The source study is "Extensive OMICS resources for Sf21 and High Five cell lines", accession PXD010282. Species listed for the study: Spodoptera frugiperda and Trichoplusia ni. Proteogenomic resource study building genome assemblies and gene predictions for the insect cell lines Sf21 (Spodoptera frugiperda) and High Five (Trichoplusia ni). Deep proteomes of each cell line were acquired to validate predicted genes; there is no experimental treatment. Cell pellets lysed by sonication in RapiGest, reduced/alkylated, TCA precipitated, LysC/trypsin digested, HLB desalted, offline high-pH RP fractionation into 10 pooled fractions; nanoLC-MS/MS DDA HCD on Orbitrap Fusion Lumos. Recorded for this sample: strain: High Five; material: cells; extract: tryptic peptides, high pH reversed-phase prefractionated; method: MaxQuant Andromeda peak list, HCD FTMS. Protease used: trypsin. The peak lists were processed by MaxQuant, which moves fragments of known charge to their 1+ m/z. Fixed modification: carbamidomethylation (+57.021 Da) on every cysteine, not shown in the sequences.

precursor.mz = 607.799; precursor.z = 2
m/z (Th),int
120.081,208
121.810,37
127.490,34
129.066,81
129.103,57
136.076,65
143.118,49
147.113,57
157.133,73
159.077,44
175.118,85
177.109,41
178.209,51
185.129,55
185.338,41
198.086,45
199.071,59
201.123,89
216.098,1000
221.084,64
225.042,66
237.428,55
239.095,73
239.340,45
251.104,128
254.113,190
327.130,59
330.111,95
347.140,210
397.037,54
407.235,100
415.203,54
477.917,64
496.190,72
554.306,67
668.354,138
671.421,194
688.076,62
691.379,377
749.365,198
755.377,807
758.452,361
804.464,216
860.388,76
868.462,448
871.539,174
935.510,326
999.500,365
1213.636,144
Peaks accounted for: [(120.081, "imm F"), (129.103, "y1-H2O"), (147.113, "y1"), (198.086, "b2-H2O"), (199.071, "b2-NH3"), (201.123, "internal LS"), (216.098, "b2"), (330.111, "b3-NH3"), (347.140, "b3"), (407.235, "y3"), (496.190, "internal SNFM(ox)"), (554.306, "y4"), (691.379, "y6-CH4SO"), (755.377, "y6"), (804.464, "y7-CH4SO"), (868.462, "y7"), (935.510, "y8-CH4SO"), (999.500, "y8")]
Match: TNMLSNFM(ox)IK - 99%
Modified residues: oxidation on M8
Formula: C52H87N13O16S2
Calculated monoisotopic mass: 1213.5835 Da
Explained intensity: 62%
Protein's organism: Trichoplusia ni
Measured neutral mass: 1213.583 Da